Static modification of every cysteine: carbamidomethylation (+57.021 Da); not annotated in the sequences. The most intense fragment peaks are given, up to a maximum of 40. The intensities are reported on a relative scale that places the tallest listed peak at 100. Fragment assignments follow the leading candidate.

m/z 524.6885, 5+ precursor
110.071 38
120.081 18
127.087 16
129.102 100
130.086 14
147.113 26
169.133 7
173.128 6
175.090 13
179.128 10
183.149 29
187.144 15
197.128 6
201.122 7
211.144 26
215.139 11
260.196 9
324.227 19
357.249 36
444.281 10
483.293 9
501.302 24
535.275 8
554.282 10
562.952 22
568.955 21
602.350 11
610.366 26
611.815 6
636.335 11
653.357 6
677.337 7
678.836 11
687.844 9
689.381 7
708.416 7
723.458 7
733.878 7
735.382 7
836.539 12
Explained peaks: 147.113 y(1) +K; 260.196 y(2) +L; 357.249 y(3) +P; 179.128 y(3)^2; 444.281 y(4) +S; 501.302 y(5) +G; 602.350 y(6) +T; 689.381 y(7) +S; 611.815 b(11)^2; 677.337 b(12)^2 +M; 733.878 b(13)^2 +L; 535.275 b(14)^3 +H; 568.955 b(15)^3 +T; 129.102 y(1)-18; 130.086 y(1)-17; 483.293 y(5)-18; 175.090 a(2); 110.071 Imm-H
Suggested sequence: AMKPVETHSLQMLHTILSTGSPLK
Est. probability: 99%
Other contenders: none
Modified residues: none
Calculated mass: 2618.3924 Da
Precursor error: +5.2 ppm
Share of listed intensity explained: 55%
Bonds covered: 12 of 23
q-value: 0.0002
Protein: Acetoacetyl-CoA synthetase (AACS, Q86V21)
Location: 392-415
Protein's organism: Homo sapiens
Neutral mass: 2618.406 Da
Order not fixed by the main ion series: A1-Q11

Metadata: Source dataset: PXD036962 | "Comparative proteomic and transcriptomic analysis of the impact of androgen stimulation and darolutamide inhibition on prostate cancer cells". organism=Homo sapiens. The sample: strain: VCaP; material: prostate cancer cell line. The protease used was trypsin. The peptide ions were fragmented by HCD; the mass spectrometer was Q Exactive Plus.